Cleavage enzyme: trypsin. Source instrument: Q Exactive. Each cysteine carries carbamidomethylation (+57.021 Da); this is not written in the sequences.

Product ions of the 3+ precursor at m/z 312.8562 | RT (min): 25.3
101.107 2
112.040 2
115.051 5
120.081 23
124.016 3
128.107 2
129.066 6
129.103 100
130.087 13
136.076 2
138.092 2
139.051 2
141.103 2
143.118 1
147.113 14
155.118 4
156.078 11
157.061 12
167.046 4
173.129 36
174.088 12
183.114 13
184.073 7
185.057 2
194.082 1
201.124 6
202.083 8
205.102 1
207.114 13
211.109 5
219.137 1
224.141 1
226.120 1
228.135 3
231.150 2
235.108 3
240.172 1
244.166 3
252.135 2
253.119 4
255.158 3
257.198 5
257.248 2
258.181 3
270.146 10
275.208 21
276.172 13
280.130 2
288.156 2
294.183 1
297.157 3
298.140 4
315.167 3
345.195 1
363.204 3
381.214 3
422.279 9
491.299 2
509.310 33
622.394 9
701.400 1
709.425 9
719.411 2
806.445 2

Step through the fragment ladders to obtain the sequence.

The 3+ precursor ion, m/z 312.8562, has neutral mass 935.547 Da.

From a start of water plus a proton (19.018), the y ions read from the C-terminal end:
y1 147.113: +128.095 = K
y2 275.208: +128.095 = K
y3 422.279: +147.071 = F
y4 509.310: +87.031 = S
y5 622.394: +113.084 = L/I
y6 709.425: +87.031 = S
Last y -> MH+ (whole peptide): 227.13 = possibly A + R, or L/I + N, or Q + V (order not shown)

The b series is read from the N-terminus and starts from a proton (1.007):
b2 228.135: +227.128 = possibly A + R, or L/I + N, or Q + V (order not shown)
b3 315.167: +87.032 = S

So far the sequence reads [gap 227.128]SLSFKK, with masses in place of the unread parts. Each L may be isoleucine.

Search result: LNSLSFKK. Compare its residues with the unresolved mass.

LN weighs 227.127, for the gap of 227.128.
The whole peptide comes to 935.544 Da, against 935.547 measured.

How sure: confident, 99%
Interpreted peaks: immonium K 101.107, immonium F 120.081, y1-H2O+ 129.103, y1-NH3+ 130.087, y1+ 147.113, b2-NH3+ 211.109, b2+ 228.135, y4++ 255.158, y2-H2O+ 257.198, y2-NH3+ 258.181, SLS-H2O internal 270.146, y2+ 275.208, SLS internal 288.156, b3-H2O+ 297.157, b3-NH3+ 298.140, b3+ 315.167, SFK-H2O internal 345.195, SFK internal 363.204, y3+ 422.279, y4-H2O+ 491.299, y4+ 509.310, y5+ 622.394, y6+ 709.425, y7-NH3+ 806.445